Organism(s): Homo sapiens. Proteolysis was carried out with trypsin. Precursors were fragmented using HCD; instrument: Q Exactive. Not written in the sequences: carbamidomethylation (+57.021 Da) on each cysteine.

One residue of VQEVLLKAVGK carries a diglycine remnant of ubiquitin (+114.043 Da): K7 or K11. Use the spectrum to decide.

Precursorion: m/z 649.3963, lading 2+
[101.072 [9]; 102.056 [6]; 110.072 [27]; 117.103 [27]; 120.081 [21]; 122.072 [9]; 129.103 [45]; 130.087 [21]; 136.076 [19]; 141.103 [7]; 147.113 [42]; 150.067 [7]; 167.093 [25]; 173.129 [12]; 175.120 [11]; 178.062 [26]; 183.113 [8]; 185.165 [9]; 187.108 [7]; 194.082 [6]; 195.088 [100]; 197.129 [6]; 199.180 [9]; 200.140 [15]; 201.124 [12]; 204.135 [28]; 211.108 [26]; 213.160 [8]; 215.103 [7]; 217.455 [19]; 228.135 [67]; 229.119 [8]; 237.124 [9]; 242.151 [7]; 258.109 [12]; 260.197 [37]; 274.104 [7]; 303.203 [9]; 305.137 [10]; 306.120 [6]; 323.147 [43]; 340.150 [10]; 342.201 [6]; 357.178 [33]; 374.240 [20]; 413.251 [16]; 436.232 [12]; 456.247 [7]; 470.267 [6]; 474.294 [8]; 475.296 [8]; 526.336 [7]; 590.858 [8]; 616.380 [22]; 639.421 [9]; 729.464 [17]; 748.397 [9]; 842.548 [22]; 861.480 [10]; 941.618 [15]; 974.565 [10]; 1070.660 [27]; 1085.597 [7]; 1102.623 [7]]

The modification is placed on K7, which gives VQEVLLK[+114.0429]AVGK. y1 at 147.113, y2 at 204.135 and y4 at 374.240 can be matched with the modification on K7, but not with it on K11.

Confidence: 99%
Peaks accounted for: 147.113 (y1), 204.135 (y2), 303.203 (y3), 374.240 (y4), 616.380 (y5), 729.464 (y6), 842.548 (y7), 941.618 (y8), 1070.660 (y9), 228.135 (b2), 357.178 (b3), 456.247 (b4), 129.103 (y1-18), 130.087 (y1-17), 187.108 (y2-17), 590.858 (y10-18^2), 211.108 (b2-17), 340.150 (b3-17), 200.140 (a2), 342.201 (int(EVL)), 413.251 (int(K[+114.0429]AV)), 526.336 (int(LK[+114.0429]AV)), 101.072 (imm Q), 102.056 (imm E)